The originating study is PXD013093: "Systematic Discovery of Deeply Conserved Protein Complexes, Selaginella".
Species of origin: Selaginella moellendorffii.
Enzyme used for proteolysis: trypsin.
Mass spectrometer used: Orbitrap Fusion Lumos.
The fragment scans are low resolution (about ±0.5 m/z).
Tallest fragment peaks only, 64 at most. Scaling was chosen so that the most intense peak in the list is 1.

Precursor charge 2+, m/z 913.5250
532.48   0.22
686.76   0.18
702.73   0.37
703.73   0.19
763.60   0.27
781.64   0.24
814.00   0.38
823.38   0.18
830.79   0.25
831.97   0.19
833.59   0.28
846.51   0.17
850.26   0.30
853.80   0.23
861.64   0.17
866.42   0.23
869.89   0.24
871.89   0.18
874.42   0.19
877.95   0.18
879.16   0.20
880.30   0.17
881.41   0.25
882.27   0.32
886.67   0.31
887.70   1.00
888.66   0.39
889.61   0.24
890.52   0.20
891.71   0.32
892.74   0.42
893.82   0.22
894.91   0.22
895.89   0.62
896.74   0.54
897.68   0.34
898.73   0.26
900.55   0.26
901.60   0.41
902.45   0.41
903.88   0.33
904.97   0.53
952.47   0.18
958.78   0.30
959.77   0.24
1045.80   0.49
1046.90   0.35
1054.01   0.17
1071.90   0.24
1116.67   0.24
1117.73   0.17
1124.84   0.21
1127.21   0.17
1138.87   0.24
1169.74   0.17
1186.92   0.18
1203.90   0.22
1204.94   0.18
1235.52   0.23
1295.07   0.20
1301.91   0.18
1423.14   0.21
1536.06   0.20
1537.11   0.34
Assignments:
532.48,y(5)
702.73,y(7) +GL
830.79,y(8) +Q
887.70,y(9) +G
958.78,y(10) +A
1045.80,y(11) +S
1116.67,y(12) +A
1203.90,y(13) +S
781.64,b(8)
1124.84,b(12)
1295.07,b(14) +GL
1423.14,b(15) +Q
1536.06,b(16) +I
763.60,b(8)-H2O
904.97,parent-H2O++
703.73,y(7) M+1
888.66,y(9) M+1
1046.90,y(11) M+1
1117.73,y(12) M+1
1204.94,y(13) M+1
Candidate: SLPVLLSASAGQGLQISGK [very strong, 99%]
Modifications: none | Elemental formula: C80H140N22O26 | Monoisotopic mass: 1825.0309 Da | Intensity explained: 35% | Backbone bonds with an ion: 10 of 18 | Neutral mass: 1825.035 Da | Order not fixed by the main ion series: S1-L6, G13-L14, S17-K19